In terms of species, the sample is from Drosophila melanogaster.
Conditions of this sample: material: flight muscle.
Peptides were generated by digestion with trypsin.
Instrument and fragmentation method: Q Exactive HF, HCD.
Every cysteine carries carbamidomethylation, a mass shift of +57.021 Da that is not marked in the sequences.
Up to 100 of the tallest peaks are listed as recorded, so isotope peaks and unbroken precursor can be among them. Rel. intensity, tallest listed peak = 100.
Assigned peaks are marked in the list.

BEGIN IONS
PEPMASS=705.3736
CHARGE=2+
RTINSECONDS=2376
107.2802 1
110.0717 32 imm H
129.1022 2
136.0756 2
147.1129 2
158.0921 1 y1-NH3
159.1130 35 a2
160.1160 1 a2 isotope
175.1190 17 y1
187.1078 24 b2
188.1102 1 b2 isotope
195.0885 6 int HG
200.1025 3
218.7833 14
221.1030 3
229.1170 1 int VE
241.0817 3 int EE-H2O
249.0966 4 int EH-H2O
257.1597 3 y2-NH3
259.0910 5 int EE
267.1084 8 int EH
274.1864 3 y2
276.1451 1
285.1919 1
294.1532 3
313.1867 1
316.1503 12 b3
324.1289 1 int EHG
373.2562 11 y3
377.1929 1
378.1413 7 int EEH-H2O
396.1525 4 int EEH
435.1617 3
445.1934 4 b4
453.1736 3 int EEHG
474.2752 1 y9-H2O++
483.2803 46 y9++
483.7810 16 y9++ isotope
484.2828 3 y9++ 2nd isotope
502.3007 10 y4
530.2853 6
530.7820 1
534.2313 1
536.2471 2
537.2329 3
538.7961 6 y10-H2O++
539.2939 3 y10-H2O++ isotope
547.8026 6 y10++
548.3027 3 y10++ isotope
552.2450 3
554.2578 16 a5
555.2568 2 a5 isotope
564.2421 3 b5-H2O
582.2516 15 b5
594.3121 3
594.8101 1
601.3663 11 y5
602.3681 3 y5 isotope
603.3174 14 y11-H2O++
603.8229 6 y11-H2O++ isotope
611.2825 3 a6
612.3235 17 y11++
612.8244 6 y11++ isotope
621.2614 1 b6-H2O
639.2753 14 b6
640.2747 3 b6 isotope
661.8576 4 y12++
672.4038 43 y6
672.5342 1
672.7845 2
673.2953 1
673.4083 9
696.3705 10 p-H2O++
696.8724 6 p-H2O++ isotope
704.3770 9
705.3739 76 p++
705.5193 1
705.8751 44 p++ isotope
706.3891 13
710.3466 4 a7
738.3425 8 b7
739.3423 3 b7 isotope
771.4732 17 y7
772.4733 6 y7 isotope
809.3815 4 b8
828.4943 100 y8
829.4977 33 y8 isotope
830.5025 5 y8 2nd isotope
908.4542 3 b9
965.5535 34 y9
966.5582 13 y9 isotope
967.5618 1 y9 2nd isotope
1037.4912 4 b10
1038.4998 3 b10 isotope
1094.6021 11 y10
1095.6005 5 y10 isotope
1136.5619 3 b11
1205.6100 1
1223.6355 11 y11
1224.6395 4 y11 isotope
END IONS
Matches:
#1 SVEEHGVAVEVVR (99%)
Calculated mass: 1408.7310 Da
Bonds covered: 12 of 12
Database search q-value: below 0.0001
Precursor neutral mass: 1408.733 Da